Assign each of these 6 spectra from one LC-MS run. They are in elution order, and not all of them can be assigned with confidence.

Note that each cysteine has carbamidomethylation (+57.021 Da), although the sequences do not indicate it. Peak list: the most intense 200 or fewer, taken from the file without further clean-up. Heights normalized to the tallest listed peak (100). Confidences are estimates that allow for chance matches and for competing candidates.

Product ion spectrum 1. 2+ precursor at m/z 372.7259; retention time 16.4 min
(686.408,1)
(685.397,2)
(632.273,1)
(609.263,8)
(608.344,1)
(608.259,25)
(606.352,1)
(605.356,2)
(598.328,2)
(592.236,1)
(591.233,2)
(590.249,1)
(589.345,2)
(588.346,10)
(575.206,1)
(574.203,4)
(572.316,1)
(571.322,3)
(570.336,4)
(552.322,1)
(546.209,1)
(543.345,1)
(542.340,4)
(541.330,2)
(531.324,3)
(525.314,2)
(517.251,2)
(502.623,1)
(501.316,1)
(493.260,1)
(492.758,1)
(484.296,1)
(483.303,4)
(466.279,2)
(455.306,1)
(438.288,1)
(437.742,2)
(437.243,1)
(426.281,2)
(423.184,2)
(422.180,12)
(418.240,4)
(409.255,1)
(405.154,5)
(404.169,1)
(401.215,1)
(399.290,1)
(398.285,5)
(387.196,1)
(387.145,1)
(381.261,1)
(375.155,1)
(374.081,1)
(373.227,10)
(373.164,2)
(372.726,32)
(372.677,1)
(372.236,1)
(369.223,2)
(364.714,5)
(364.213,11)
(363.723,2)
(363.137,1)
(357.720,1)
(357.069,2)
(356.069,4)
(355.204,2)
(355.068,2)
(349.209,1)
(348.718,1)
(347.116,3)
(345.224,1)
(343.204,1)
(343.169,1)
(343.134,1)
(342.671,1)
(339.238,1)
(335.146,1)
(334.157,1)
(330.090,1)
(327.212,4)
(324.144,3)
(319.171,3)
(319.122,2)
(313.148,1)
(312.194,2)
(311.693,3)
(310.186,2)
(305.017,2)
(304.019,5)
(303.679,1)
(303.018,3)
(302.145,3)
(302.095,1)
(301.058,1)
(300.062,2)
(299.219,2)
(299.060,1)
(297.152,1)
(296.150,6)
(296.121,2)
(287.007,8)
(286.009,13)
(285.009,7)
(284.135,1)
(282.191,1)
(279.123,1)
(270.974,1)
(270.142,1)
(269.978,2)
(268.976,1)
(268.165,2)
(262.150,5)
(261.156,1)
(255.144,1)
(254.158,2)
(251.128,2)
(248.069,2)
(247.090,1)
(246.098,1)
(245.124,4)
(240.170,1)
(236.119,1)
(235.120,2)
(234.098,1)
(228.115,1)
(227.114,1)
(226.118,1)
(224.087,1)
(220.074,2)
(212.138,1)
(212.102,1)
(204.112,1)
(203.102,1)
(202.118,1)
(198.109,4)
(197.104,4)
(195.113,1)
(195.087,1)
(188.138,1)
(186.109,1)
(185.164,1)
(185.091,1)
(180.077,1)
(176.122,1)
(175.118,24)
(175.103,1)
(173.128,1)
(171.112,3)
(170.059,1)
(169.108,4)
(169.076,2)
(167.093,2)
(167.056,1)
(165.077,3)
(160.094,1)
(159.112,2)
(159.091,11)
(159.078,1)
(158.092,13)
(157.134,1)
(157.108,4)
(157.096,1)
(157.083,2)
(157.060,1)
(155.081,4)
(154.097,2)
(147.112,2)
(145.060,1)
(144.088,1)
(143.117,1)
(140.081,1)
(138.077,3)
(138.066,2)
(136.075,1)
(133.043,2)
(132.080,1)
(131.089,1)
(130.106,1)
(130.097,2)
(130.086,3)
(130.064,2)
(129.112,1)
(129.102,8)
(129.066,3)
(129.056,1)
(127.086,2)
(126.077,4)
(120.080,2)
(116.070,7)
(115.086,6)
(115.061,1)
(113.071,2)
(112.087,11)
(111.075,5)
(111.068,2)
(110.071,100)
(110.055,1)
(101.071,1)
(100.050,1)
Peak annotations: 112.09 is imm. R-NH3, 129.11 is a1, 157.11 is y1-H2O, 158.09 is y1-NH3, 175.12 is y1, 176.12 is y1 iso1, 197.10 is b2-NH3, 245.12 is y2-NH3, 262.15 is y2, 299.22 is a3, 302.15 is y3-NH3, 310.19 is b3-NH3, 319.17 is y3, 327.21 is b3, 363.72 is p-H2O 2+, 364.21 is p-NH3 2+, 364.71 is p-NH3 2+ iso1, 372.73 is p 2+, 373.23 is p 2+ iso1, 398.29 is a4, 399.29 is a4 iso1, 401.22 is y4-NH3, 409.26 is b4-NH3, 418.24 is y4, 426.28 is b4, 455.31 is a5, 466.28 is b5-NH3, 483.30 is b5, 531.32 is y5, 542.34 is a6, 543.35 is a6 iso1, 552.32 is b6-H2O, 570.34 is b6, 571.32 is y6-NH3, 588.35 is y6, 589.35 is y6 iso1
Interpretation: RGLVGSR, fairly confident
Chemical formula: C30H57N13O9
Precursor error: -4.0 ppm
Intensity explained: 31%
Bond coverage: 6 of 6
Neutral mass: 743.437 Da

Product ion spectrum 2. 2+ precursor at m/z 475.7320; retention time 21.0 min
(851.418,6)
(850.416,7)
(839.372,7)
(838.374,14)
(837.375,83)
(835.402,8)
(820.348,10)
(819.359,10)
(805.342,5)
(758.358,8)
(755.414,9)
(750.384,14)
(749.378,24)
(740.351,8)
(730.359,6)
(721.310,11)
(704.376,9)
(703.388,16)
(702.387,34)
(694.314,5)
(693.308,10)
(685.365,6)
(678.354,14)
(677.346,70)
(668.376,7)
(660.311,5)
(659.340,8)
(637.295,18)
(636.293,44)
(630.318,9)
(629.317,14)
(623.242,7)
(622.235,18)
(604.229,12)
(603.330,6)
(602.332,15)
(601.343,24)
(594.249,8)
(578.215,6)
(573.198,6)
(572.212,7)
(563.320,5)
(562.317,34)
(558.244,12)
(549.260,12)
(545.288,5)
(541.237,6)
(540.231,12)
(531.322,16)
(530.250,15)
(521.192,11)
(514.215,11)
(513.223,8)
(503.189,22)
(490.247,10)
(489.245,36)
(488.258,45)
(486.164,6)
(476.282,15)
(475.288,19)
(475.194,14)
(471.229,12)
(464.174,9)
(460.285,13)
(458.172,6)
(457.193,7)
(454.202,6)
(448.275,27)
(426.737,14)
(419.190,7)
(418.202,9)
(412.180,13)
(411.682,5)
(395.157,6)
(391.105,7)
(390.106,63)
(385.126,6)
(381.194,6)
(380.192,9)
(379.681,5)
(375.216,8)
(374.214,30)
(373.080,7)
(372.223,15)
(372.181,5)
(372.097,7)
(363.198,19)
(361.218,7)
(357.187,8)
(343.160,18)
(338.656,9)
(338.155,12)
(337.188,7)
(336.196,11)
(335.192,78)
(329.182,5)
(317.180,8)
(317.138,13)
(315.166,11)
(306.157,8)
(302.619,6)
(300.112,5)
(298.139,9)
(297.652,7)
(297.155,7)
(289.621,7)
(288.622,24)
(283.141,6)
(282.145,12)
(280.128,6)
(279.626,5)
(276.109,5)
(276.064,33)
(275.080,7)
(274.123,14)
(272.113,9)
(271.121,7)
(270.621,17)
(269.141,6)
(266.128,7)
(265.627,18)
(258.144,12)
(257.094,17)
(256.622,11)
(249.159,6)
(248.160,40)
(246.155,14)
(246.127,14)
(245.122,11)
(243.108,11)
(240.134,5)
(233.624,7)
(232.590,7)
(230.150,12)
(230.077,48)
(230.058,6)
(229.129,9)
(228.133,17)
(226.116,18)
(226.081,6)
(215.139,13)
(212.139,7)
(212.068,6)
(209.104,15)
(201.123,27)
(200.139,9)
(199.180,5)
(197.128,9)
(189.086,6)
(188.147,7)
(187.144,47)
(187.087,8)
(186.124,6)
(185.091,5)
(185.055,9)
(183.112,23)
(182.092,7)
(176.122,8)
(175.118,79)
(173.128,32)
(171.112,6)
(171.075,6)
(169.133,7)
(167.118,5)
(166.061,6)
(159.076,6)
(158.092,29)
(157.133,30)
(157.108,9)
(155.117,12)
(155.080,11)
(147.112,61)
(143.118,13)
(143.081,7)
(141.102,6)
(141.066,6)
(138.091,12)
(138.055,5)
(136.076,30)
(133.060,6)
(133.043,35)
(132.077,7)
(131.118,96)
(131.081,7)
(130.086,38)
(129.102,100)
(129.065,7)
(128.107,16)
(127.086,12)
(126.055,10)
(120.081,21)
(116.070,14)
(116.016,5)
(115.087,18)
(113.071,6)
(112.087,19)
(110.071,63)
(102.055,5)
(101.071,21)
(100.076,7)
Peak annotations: 129.10 is y1-H2O, 130.09 is y1-NH3, 133.04 is imm. C(cam), 147.11 is y1, 230.15 is y2-H2O, 246.13 is a2, 248.16 is y2, 274.12 is b2, 297.16 is NLS-H2O internal, 315.17 is NLS internal, 317.18 is y3-H2O, 335.19 is y3, 336.20 is y3 iso1, 343.16 is DNL internal, 390.11 is CDN internal, 419.19 is y7 2+, 448.28 is y4, 475.19 is a4, 486.16 is b4-NH3, 503.19 is b4, 545.29 is y5-NH3, 562.32 is y5, 563.32 is y5 iso1, 659.34 is y6-H2O, 677.35 is y6, 678.35 is y6 iso1, 819.36 is y7-H2O, 820.35 is y7-NH3, 837.38 is y7, 838.37 is y7 iso1, 839.37 is y7 iso2
Interpretation: LCDNLSTK, confident
Chemical formula: C38H67N11O15S
Precursor error: -4.7 ppm
Intensity explained: 28%
Bond coverage: 7 of 7
Neutral mass: 949.449 Da
Likely co-fragmented peptide: RCM[+15.9949]GTVTLNQAR, charge 3, m/z 474.90; its peaks: 175.12 is y1, 246.16 is y2, 317.14 is b2, 374.21 is y3, 464.17 is b3, 488.26 is y4, 521.19 is b4, 601.34 is y5, 702.39 is y6, 721.31 is b6

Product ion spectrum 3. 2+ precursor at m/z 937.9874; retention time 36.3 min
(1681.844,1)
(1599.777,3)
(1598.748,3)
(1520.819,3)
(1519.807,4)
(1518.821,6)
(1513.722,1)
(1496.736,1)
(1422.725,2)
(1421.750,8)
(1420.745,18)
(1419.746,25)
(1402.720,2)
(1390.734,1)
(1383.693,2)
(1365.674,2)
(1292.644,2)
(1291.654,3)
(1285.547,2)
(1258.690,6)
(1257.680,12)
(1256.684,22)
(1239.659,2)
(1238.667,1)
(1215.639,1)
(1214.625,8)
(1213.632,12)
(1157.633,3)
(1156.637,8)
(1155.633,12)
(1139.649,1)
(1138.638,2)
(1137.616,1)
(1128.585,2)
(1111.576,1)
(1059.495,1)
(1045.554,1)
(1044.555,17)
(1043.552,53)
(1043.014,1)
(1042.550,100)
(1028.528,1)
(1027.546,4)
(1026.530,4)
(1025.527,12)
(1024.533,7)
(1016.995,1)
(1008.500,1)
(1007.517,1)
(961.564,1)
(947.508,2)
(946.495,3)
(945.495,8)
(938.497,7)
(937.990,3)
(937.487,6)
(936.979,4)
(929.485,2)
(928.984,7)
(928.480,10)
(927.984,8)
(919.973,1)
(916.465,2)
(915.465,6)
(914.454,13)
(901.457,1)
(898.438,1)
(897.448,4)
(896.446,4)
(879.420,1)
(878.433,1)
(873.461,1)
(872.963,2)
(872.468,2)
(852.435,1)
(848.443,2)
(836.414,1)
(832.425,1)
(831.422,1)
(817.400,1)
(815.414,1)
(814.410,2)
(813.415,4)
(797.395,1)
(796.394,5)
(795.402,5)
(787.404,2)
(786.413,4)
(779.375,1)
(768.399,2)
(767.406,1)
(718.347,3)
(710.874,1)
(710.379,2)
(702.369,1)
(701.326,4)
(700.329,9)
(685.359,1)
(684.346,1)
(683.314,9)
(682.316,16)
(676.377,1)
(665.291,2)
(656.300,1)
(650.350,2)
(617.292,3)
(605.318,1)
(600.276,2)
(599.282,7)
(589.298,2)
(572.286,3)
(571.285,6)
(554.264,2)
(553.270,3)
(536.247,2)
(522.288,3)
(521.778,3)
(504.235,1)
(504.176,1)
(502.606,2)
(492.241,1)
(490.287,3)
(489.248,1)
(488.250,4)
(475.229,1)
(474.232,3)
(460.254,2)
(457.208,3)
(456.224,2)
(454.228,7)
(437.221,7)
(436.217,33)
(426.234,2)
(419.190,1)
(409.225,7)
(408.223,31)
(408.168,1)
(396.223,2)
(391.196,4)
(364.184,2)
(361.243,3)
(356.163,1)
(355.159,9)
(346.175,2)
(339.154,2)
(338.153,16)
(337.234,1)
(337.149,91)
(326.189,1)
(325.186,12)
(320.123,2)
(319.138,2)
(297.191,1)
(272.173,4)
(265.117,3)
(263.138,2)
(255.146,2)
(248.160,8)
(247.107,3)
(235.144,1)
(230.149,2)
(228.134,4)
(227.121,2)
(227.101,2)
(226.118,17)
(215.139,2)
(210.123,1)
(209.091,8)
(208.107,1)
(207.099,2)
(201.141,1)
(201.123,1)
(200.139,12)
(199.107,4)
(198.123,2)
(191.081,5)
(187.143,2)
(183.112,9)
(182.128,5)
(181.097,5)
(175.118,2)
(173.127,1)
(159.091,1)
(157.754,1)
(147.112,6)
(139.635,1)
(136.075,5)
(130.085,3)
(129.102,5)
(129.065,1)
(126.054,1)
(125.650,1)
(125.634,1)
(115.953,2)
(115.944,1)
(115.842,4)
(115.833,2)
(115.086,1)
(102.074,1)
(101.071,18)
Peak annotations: nothing assigned
Interpretation: unknown
Neutral mass: 1873.960 Da
Seems to contain ions of: EPQVYTLPPSRDELTK, charge 2, m/z 936.98; its peaks: 147.11 is y1, 227.10 is b2, 248.16 is y2, 355.16 is b3, 361.24 is y3, 454.23 is b4, 490.29 is y4, 605.32 is y5, 617.29 is b5, 831.42 is b7, 848.44 is y7, 928.48 is b8, 945.50 is y8, 1025.53 is b9, 1042.55 is y9, 1155.63 is y10, 1256.68 is y11, 1383.69 is b12, 1419.75 is y12, 1518.82 is y13

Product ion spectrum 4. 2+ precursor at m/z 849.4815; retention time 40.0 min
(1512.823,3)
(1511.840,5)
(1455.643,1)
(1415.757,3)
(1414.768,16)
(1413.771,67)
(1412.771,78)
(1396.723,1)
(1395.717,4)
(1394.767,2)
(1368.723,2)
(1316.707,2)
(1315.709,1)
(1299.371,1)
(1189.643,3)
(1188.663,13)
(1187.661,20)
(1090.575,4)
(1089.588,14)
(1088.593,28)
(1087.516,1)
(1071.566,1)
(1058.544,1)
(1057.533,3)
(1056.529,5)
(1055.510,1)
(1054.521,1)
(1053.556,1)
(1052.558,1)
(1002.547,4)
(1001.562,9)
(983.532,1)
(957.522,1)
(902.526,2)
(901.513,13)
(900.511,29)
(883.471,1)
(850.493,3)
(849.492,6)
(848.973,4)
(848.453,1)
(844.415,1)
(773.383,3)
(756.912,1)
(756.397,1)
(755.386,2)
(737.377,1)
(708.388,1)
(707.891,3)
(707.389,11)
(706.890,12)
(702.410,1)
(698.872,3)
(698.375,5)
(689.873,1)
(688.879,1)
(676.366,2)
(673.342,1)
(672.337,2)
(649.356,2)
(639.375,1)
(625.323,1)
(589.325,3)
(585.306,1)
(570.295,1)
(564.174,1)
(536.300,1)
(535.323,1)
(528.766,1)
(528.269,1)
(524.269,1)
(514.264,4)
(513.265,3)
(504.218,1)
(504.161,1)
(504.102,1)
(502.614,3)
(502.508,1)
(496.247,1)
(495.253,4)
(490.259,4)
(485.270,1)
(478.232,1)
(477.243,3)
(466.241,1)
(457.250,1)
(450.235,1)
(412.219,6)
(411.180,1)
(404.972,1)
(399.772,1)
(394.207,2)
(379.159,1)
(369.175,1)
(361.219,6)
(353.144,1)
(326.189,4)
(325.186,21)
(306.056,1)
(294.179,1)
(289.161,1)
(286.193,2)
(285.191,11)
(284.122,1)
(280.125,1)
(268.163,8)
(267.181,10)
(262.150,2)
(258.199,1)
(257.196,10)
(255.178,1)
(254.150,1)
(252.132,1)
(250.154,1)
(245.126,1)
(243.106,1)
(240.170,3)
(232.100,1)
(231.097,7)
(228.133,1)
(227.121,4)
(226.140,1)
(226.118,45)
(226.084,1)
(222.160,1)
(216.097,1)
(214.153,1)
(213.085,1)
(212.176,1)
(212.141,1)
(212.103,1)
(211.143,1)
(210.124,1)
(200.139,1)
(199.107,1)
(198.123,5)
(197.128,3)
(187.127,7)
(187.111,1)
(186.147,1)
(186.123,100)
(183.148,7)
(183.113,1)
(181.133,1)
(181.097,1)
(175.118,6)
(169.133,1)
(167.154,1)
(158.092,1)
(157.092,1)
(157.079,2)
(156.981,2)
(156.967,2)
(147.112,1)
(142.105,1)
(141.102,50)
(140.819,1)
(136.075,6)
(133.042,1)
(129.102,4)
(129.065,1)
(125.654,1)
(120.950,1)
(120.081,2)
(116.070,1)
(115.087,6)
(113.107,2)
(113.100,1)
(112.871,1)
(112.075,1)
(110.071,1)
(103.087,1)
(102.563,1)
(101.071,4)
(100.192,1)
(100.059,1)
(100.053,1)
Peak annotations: nothing assigned
Interpretation: no confident match
Neutral mass: 1696.948 Da

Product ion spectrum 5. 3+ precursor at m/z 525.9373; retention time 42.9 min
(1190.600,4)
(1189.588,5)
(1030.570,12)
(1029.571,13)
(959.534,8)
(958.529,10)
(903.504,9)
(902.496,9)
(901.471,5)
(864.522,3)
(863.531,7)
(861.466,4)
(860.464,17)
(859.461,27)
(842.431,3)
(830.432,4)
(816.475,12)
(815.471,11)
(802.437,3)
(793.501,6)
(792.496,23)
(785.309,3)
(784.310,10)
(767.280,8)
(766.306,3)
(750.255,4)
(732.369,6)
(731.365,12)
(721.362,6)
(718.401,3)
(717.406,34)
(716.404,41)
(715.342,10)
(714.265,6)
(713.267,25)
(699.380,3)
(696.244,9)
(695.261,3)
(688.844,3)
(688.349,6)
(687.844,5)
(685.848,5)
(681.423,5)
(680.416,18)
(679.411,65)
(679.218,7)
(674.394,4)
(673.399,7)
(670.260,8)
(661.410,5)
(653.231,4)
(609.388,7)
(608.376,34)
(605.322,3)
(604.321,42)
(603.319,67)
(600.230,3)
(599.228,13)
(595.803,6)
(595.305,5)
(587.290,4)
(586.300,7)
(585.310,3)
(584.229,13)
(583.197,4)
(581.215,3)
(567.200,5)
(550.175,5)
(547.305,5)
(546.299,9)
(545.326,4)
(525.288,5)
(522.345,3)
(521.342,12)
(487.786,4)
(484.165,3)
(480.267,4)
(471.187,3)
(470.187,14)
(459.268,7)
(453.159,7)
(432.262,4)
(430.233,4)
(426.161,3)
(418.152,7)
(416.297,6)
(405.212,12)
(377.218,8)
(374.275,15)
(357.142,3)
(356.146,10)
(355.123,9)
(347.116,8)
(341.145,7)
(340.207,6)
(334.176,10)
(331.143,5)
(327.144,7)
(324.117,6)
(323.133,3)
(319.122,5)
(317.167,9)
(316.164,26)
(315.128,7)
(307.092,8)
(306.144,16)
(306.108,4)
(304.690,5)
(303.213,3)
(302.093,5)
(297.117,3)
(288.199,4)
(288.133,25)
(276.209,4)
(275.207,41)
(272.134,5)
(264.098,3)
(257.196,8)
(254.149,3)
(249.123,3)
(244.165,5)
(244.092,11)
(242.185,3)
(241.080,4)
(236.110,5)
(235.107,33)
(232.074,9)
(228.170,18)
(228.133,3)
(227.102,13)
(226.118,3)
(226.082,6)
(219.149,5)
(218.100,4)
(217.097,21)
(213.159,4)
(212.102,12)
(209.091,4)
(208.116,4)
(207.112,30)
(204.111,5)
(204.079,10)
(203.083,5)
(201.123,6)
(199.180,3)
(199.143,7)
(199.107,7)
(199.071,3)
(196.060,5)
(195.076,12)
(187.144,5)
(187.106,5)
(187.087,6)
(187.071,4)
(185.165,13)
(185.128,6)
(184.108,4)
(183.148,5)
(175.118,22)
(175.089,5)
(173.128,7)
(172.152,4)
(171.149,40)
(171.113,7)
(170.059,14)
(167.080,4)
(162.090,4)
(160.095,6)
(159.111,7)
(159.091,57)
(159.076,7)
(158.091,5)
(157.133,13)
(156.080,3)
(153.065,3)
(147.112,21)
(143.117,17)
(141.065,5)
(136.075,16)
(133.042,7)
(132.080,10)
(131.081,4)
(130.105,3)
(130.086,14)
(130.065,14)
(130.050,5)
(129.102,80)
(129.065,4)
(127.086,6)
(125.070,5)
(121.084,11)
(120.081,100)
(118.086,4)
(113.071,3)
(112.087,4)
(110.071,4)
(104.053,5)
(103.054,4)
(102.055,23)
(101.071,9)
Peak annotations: 102.06 is imm. E, 120.08 is imm. F, 121.08 is imm. F iso1, 129.10 is y1-H2O, 130.09 is y1-NH3, 147.11 is y1, 184.11 is a2, 195.08 is b2-NH3, 212.10 is b2, 257.20 is y2-H2O, 275.21 is y2, 276.21 is y2 iso1, 288.13 is ASF-H2O internal, 297.12 is NEA-H2O internal, 304.69 is y5 2+, 306.14 is ASF internal, 315.13 is NEA internal, 316.16 is SFV-H2O internal, 317.17 is SFV-H2O internal iso1, 323.13 is b3-H2O, 324.12 is b3-NH3, 334.18 is SFV internal, 340.21 is y6 2+, 341.15 is b3, 356.15 is PEE internal, 374.28 is y3, 405.21 is ASFV internal, 453.16 is b4-NH3, 470.19 is b4, 471.19 is b4 iso1, 487.79 is y9-H2O 2+, 521.34 is y4, 522.35 is y4 iso1, 567.20 is b5-NH3, 584.23 is b5, 599.23 is PEENE internal, 600.23 is PEENE internal iso1, 608.38 is y5, 679.41 is y6, 680.42 is y6 iso1, 681.42 is y6 iso2, 695.26 is b6-H2O, 696.24 is b6-NH3, 713.27 is b6, 714.27 is b6 iso1, 715.34 is b13 2+, 767.28 is b7-NH3, 784.31 is b7, 785.31 is b7 iso1, 792.50 is y7, 793.50 is y7 iso1, 863.53 is y8
Interpretation: NPEENEAIASFVKK, confident
Chemical formula: C69H110N18O24
Precursor error: -2.5 ppm
Intensity explained: 39%
Bond coverage: 12 of 13
Neutral mass: 1574.790 Da
Likely co-fragmented peptide: VVWCAVGEQELRK, charge 3, m/z 525.28; its peaks: 199.14 is b2, 303.21 is y2, 416.30 is y3, 673.40 is y5, 802.44 is y6, 859.46 is y7, 958.53 is y8, 1029.57 is y9, 1189.59 is y10

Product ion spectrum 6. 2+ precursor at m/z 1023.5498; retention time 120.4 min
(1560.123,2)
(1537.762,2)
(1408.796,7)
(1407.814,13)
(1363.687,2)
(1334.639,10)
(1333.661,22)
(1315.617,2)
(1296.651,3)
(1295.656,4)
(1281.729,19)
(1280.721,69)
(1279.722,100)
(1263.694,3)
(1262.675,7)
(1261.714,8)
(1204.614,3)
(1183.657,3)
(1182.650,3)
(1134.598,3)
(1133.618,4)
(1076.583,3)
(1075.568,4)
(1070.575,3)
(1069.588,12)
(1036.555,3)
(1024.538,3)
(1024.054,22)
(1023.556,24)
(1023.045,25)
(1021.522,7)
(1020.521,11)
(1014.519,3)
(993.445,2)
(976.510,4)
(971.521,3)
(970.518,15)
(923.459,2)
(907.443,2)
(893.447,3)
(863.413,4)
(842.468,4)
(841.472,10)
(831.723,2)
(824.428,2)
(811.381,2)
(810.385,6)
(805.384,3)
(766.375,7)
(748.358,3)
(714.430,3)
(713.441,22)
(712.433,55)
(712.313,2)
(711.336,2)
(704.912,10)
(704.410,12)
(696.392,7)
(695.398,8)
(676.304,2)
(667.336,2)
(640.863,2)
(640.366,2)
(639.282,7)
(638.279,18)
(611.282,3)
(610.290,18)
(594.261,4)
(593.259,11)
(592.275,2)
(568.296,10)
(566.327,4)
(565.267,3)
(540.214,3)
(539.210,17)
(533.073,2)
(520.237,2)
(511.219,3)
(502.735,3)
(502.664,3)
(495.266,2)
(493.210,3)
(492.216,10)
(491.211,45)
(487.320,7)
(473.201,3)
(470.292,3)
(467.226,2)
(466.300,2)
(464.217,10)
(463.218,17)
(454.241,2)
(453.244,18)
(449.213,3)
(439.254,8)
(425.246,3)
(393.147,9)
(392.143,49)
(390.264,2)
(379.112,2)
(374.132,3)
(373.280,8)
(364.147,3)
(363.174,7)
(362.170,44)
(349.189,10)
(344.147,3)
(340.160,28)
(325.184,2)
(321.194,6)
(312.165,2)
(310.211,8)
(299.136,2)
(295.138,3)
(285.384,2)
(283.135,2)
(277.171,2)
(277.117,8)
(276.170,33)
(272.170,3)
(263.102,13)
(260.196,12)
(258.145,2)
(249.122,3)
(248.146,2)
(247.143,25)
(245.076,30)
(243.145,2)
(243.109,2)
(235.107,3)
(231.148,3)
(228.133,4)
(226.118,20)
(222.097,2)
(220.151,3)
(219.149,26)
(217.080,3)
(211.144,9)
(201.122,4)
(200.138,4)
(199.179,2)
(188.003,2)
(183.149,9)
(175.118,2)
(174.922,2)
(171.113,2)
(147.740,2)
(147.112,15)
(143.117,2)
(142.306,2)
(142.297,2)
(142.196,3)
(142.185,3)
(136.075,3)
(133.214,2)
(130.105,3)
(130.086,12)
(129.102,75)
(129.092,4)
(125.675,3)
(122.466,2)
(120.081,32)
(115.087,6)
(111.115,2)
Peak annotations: nothing assigned
Interpretation: no confident match
Neutral mass: 2045.085 Da
Seems to contain ions of: VFDEFKPLVEEPQNLIK, charge 2, m/z 1023.05; its peaks: 147.11 is y1, 247.14 is b2, 260.20 is y2, 362.17 is b3, 373.28 is y3, 487.32 is y4, 491.21 is b4, 638.28 is b5, 712.43 is y6, 766.38 is b6, 970.52 is y8, 976.51 is b8, 1069.59 is y9, 1279.72 is y11, 1333.66 is b11, 1407.81 is y12

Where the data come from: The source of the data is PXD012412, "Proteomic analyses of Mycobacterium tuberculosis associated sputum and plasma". The study's record names Mycobacterium tuberculosis and Homo sapiens. Sample details: extract: FASP tryptic digest. Digestion was done with trypsin. Spectra from Q Exactive, fragmentation method HCD.